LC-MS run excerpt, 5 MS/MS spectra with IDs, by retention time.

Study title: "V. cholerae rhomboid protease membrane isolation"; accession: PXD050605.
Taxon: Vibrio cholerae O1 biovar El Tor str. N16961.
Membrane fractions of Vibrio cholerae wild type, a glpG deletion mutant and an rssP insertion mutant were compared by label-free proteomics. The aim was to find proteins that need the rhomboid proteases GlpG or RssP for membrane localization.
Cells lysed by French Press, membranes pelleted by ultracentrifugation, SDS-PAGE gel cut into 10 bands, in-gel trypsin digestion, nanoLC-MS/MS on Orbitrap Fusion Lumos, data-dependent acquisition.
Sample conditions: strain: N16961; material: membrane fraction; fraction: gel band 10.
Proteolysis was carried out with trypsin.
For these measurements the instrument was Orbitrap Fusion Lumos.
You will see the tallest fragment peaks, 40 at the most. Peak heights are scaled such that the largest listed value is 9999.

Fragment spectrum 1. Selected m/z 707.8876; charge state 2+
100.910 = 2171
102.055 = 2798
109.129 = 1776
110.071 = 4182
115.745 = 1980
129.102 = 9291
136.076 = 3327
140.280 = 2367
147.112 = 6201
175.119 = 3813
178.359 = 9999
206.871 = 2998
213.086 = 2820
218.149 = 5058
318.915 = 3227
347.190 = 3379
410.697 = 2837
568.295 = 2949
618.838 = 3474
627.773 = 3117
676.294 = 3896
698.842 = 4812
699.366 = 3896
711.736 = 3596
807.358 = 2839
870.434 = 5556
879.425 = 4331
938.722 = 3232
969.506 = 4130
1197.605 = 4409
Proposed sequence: RIQNAGTEVVEAK - high
Intensity explained: 38%
Peak labels:
102.055	imm E
129.102	y1-H2O
147.112	y1
218.149	y2
347.190	y3
699.366	precursor-NH3++
870.434	b8
969.506	b9
1197.605	b11

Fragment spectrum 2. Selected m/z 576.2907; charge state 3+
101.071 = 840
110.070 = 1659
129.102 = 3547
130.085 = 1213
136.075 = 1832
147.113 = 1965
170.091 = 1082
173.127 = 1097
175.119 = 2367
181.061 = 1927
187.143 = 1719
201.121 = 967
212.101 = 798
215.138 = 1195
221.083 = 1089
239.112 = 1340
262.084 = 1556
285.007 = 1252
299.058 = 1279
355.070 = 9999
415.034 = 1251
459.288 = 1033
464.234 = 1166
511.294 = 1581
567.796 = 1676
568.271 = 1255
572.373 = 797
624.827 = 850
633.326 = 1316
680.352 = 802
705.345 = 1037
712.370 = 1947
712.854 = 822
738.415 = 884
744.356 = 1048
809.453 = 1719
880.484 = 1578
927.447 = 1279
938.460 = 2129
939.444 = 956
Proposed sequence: NM(ox)SIEQQAAQVHQVK - very high
Intensity explained: 28%
Peak labels:
101.071	imm Q
110.070	imm H
129.102	y1-H2O
130.085	y1-NH3
147.113	y1
262.084	b2
511.294	y4
633.326	y11++
738.415	y6
809.453	y7
880.484	y8

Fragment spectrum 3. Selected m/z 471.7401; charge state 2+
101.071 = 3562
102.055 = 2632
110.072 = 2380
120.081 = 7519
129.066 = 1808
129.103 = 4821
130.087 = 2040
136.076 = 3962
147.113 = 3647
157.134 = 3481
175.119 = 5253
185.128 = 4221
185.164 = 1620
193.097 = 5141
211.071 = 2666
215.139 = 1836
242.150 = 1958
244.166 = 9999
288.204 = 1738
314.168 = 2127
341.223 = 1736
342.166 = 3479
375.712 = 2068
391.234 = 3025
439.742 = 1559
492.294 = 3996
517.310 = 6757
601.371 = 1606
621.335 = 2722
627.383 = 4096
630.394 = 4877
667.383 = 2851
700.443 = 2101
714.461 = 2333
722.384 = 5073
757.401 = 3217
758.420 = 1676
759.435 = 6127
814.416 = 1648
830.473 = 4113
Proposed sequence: GAM(ox)YLFPK - very high
Intensity explained: 34%
Peak labels:
101.071	a2
120.081	imm F
129.066	b2
129.103	y1-H2O
130.087	y1-NH3
136.076	imm Y
147.113	y1
244.166	y2
391.234	y3
439.742	precursor-CH4SO++
667.383	y5
814.416	y6

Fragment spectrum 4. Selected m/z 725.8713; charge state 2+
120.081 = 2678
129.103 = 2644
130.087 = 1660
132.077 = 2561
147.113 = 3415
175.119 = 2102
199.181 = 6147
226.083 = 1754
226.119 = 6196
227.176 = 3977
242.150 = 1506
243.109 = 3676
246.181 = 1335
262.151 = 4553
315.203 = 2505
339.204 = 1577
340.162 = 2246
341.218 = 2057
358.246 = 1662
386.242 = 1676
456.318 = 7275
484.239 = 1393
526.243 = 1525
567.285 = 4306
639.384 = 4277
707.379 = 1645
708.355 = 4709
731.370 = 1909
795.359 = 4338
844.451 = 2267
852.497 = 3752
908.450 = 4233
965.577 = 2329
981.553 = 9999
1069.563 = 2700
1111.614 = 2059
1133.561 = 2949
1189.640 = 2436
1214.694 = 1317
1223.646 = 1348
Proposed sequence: FGIPQISTGDM(ox)LR - high
Intensity explained: 22%
Peak labels:
120.081	imm F
175.119	y1
567.285	y10++
731.370	y7-CH4SO
795.359	y7
844.451	b8
908.450	y8
1069.563	y10-CH4SO
1133.561	y10

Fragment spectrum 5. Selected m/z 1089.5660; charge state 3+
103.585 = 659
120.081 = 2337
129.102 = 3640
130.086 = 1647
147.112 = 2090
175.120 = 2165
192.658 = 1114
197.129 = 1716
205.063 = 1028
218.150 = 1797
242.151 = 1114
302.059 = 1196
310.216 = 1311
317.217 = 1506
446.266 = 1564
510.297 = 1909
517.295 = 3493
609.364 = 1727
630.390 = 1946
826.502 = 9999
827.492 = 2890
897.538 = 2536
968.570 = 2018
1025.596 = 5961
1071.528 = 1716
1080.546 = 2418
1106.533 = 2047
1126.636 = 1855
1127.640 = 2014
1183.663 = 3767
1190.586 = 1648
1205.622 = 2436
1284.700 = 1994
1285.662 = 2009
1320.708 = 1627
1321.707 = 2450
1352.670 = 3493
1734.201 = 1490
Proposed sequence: IKEFLTGADMVFIAAGM(ox)GGGTGTGAAPVIAEVAK - high
Intensity explained: 69%
Peak labels:
120.081	imm F
129.102	y1-H2O
130.086	y1-NH3
147.112	y1
197.129	int(PV)
205.063	int(GM(ox))
218.150	y2
317.217	y3
446.266	y4
517.295	y5
630.390	y6
826.502	y8
897.538	y9
968.570	y10
1025.596	y11
1106.533	b10
1126.636	y12
1127.640	y12 iso1
1183.663	y13
1205.622	b11
1284.700	y14
1352.670	b12